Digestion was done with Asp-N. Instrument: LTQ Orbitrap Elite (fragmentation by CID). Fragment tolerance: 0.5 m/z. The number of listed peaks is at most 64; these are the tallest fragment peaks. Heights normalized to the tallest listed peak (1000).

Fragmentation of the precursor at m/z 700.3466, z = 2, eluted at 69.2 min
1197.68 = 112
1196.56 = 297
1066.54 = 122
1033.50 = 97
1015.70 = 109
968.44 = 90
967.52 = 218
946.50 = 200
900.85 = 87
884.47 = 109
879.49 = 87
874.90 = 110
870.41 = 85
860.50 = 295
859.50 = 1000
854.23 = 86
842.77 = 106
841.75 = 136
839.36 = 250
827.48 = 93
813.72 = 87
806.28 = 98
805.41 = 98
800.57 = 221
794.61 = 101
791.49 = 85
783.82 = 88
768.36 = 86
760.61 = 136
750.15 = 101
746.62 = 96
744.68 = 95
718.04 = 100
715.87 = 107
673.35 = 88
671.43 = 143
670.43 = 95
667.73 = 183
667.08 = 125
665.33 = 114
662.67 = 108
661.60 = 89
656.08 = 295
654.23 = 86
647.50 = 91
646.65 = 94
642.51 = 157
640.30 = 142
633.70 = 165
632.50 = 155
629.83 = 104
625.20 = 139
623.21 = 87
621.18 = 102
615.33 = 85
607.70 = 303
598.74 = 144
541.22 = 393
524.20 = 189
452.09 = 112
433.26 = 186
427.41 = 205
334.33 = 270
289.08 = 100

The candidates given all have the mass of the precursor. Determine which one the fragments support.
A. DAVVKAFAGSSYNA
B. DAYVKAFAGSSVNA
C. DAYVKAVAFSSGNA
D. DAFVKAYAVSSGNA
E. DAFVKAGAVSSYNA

Answer: E
Matched b and y ions: 10 for A, 6 for B, 5 for C, 12 for D and 18 for E.

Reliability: confident, 99%
Matched peaks:
| m/z | ion |
|---|---|
| 541.22 | y5 |
| 640.30 | y6 |
| 768.36 | y8 |
| 839.36 | y9 |
| 967.52 | y10 |
| 1066.54 | y11 |
| 607.70 | y12^2+ |
| 433.26 | b4 |
| 632.50 | b6 |
| 859.50 | b9 |
| 946.50 | b10 |
| 1033.50 | b11 |
| 1196.56 | b12 |
| 524.20 | y5-NH3 |
| 615.33 | b6-NH3 |
| 671.43 | b7-H2O |
| 860.50 | b9 isotope |
| 968.44 | y10 isotope |
| 1197.68 | b12 isotope |